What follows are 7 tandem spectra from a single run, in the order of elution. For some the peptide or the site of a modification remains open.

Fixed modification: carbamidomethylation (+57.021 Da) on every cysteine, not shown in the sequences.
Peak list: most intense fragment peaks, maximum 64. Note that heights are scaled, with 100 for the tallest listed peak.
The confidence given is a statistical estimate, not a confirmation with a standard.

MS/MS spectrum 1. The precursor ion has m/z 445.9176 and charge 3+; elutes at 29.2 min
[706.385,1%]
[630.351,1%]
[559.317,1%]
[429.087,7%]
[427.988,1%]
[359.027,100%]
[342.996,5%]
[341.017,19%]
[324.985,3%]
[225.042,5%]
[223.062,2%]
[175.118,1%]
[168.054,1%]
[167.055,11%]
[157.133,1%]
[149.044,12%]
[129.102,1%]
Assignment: IVHDAVAAIDGVR (prob. 90%)
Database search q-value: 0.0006 | Species: Mycolicibacterium smegmatis
Marked peaks: 175.118 [y1] | 559.317 [y5] | 630.351 [y6] | 706.385 [b7]

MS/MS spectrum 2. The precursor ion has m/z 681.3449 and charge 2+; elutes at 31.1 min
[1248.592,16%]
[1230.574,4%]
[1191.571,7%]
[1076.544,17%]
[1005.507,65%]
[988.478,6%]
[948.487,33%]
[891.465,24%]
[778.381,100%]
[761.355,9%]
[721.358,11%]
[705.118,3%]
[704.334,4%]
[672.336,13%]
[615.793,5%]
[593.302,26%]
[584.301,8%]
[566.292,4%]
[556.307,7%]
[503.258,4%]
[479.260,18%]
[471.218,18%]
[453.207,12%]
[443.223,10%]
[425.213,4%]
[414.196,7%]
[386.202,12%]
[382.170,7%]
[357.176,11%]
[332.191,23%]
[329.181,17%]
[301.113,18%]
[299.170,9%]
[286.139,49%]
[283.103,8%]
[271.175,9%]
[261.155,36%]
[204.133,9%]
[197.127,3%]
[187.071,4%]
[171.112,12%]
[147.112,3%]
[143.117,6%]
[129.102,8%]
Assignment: IGDAGGLGQNFAGGK (prob. 99%)
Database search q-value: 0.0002 | Species: Mycolicibacterium smegmatis
Marked peaks: 147.112 [y1] | 204.133 [y2] | 261.155 [y3] | 332.191 [y4] | 479.260 [y5] | 593.302 [y6] | 721.358 [y7] | 778.381 [y8] | 891.465 [y9] | 948.487 [y10] | 1005.507 [y11] | 503.258 [y11^2] | 1076.544 [y12] | 1191.571 [y13] | 1248.592 [y14] | 171.112 [b2] | 286.139 [b3] | 357.176 [b4] | 414.196 [b5] | 471.218 [b6] | 584.301 [b7] | 129.102 [y1-H2O] | 704.334 [y7-NH3] | 761.355 [y8-NH3] | 988.478 [y11-NH3] | 1230.574 [y14-H2O] | 615.793 [y14-H2O^2] | 453.207 [b6-H2O] | 566.292 [b7-H2O] | 143.117 [a2] | 329.181 [a4] | 386.202 [a5] | 443.223 [a6] | 556.307 [a7] | 672.336 [precursor-H2O^2] | 187.071 [int DA] | 299.170 [int LGQ] | 301.113 [int GDAG]

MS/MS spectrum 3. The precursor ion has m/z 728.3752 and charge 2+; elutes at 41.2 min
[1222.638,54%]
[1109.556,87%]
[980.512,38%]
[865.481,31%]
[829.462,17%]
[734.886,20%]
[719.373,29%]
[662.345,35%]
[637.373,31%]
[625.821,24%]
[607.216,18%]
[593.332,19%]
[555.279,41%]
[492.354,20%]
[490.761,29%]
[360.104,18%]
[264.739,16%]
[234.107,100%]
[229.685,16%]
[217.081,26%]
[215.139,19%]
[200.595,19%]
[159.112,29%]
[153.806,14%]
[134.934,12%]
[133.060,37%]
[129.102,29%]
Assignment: RPALAQLDDELTN (prob. 99%)
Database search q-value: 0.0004 | Species: Mycolicibacterium smegmatis
Marked peaks: 133.060 [y1] | 234.107 [y2] | 637.373 [b6] | 865.481 [b8] | 980.512 [b9] | 490.761 [b9^2] | 1109.556 [b10] | 555.279 [b10^2] | 1222.638 [b11] | 662.345 [b12^2] | 217.081 [y2-NH3] | 719.373 [precursor-H2O^2] | 215.139 [int LT] | 360.104 [int DDE]

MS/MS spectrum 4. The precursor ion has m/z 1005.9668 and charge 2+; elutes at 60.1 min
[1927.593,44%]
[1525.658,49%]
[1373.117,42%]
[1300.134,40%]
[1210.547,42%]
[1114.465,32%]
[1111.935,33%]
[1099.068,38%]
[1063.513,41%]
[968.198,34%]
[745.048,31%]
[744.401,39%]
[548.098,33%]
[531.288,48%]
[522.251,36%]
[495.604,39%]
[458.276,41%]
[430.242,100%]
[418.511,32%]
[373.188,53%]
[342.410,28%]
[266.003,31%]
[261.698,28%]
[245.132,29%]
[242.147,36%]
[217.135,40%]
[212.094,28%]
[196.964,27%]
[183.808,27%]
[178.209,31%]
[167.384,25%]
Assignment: MLAGLGEEM[Oxidation]GFDVNTPWK (prob. 90%)
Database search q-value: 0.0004 | Species: Mycolicibacterium smegmatis
Marked peaks: 430.242 [y3] | 531.288 [y4] | 744.401 [y6] | 1063.513 [y9] | 1210.547 [y10] | 1525.658 [y13] | 245.132 [b2] | 373.188 [b4] | 217.135 [a2] | 242.147 [int LAG]

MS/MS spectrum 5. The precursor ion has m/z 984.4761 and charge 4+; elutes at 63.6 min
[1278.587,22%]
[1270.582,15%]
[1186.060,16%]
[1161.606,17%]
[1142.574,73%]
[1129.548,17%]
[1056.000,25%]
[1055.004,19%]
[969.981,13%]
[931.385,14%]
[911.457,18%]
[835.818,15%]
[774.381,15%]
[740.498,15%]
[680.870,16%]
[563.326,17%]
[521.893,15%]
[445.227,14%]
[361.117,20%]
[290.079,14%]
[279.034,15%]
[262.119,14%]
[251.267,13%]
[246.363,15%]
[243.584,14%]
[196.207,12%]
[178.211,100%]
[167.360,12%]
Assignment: AIQLHPLVCEAFNADFDGDQMAVHLPLSAEAQAEAR (prob. 60%)
Marked peaks: 774.381 [y7] | 1142.574 [y11] | 911.457 [y17^2] | 1055.004 [y20^2] | 1186.060 [y22^2] | 1278.587 [y24^2] | 563.326 [b5] | 1161.606 [b10] | 361.117 [int CEA]

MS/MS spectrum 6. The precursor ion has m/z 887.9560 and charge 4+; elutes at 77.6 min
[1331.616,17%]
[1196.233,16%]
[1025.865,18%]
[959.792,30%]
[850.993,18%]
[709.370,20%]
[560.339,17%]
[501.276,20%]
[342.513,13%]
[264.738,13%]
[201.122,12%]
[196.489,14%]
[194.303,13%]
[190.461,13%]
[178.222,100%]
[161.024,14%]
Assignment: SLLFVIPWGSHWIVGTTDTDWSLDLAHPAASR (prob. 60%)
Marked peaks: 501.276 [y5] | 709.370 [y7] | 201.122 [b2] | 560.339 [b5]

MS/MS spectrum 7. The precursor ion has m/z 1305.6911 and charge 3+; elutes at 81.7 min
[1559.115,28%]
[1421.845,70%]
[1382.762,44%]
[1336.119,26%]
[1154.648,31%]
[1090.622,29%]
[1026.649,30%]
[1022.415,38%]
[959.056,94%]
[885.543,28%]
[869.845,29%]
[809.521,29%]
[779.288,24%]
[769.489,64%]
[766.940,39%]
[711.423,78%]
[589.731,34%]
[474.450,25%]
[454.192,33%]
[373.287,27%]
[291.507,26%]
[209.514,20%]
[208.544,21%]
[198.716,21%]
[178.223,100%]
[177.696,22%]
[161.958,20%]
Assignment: QINDYYNQLGDGILEYVGPLVEPGLQEKPLSIALR (prob. 60%)
Marked peaks: 769.489 [y7] | 1421.845 [y13] | 711.423 [y13^2] | 959.056 [y18^2] | 1154.648 [y21^2] | 766.940 [y14-H2O^2] | 454.192 [b4-NH3] | 1022.415 [b8-NH3]

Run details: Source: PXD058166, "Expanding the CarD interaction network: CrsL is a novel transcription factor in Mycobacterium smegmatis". Sample: Mycolicibacterium smegmatis. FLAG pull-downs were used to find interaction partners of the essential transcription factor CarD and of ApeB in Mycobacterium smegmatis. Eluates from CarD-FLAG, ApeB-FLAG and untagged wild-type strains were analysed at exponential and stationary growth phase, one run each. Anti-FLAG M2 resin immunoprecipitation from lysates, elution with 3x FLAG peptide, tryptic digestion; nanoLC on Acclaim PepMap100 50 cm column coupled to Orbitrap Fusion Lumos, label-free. Proteins were proteolysed with trypsin. Spectra were acquired by HCD fragmentation; the instrument was Orbitrap Fusion Lumos.